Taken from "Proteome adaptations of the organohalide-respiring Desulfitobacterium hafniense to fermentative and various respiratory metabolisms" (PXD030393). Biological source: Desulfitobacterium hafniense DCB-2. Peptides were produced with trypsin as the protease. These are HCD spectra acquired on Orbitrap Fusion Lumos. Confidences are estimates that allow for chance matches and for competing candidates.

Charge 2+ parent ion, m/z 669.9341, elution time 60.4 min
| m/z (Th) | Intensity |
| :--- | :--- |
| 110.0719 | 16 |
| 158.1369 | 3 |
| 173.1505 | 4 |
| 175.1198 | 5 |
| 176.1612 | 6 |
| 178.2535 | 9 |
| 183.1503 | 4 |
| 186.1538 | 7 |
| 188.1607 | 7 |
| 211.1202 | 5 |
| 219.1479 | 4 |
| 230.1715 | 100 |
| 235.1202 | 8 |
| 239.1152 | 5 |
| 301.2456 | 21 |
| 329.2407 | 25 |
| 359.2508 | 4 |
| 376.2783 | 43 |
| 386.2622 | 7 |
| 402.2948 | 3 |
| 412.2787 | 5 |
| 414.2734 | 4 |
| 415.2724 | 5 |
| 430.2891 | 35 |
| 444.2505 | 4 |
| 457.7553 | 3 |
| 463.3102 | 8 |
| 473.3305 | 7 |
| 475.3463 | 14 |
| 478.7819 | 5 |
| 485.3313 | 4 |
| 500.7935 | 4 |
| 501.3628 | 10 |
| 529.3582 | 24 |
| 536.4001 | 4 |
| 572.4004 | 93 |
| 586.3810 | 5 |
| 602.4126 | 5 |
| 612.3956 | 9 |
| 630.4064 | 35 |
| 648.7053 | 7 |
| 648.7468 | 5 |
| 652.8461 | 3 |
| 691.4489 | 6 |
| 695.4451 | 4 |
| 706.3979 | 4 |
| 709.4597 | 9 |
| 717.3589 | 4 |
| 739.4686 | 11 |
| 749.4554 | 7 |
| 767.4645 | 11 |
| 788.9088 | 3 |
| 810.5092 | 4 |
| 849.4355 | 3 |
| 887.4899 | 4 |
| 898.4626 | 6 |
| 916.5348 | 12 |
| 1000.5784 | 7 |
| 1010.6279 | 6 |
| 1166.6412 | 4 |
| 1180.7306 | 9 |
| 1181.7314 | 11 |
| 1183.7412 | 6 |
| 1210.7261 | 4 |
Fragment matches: 376.2783 is y1 +K(tmt); 475.3463 is y2 +V; 572.4004 is y3 +P; 709.4597 is y4 +H; 810.5092 is y5 +T; 1010.6279 is y7 +TV; 329.2407 is b1 +(tmt)-V; 430.2891 is b2 +T; 529.3582 is b3 +V; 630.4064 is b4 +T; 767.4645 is b5 +H; 359.2508 is y1-NH3; 691.4489 is y4-H2O; 412.2787 is b2-H2O; 612.3956 is b4-H2O; 749.4554 is b5-H2O; 301.2456 is a1; 402.2948 is a2; 501.3628 is a3; 602.4126 is a4; 739.4686 is a5; 211.1202 is int(TH-CO); 235.1202 is int(HP); 239.1152 is int(TH); 110.0719 is Imm-H; 230.1715 is tag ion
Ranking:
1. (tmt)-VTVTHPVK(tmt), high, 99%
Mods: a TMT 6/10/11-plex tag on the N-terminus and a TMT 6/10/11-plex tag on K8
Bond coverage: 7 of 7
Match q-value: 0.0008
Residues the ladder does not order: none